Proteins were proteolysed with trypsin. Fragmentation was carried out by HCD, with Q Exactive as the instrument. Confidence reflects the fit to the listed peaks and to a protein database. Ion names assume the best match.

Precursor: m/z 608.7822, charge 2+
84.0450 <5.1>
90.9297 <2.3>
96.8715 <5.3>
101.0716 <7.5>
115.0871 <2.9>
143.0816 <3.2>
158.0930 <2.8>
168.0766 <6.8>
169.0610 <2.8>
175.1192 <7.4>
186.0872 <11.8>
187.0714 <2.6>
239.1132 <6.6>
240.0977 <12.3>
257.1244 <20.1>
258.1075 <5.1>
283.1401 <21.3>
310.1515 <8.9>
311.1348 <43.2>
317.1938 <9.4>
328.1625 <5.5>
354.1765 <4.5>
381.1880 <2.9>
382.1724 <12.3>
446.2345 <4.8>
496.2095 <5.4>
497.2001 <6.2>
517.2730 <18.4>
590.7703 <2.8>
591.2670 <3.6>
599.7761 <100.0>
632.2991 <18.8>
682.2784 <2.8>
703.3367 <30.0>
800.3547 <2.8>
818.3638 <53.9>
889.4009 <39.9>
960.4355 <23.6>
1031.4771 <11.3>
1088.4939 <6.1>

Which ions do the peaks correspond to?
imm E-H2O at 84.0450, a1 at 101.0716, internal AA-CO at 115.0871, internal AA at 143.0816, a2 at 158.0930, b2-H2O at 168.0766, b2-NH3 at 169.0610, y1 at 175.1192, b2 at 186.0872, internal AD at 187.0714, b3-H2O at 239.1132, b3-NH3 at 240.0977, b3 at 257.1244, internal AAD at 258.1075, b4-H2O at 310.1515, b4-NH3 at 311.1348, y3 at 317.1938, b4 at 328.1625, b5-H2O at 381.1880, b5-NH3 at 382.1724, y4 at 446.2345, b6-H2O at 496.2095, b6-NH3 at 497.2001, y5 at 517.2730, precursor-H2O++ at 599.7761, y6 at 632.2991, b8-H2O at 682.2784, y7 at 703.3367, y8-H2O at 800.3547, y8 at 818.3638, y9 at 889.4009, y10 at 960.4355, y11 at 1031.4771, y12 at 1088.4939

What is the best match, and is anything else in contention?
QGAAADADAEAAR (very strong, 99%)

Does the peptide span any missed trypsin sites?
No missed sites.

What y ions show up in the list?
y1, y3, y4, y5, y6, y7, y8, y9, y10, y11 and y12.

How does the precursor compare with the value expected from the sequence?
The calculated m/z is 608.7813, so the error is +1.5 ppm.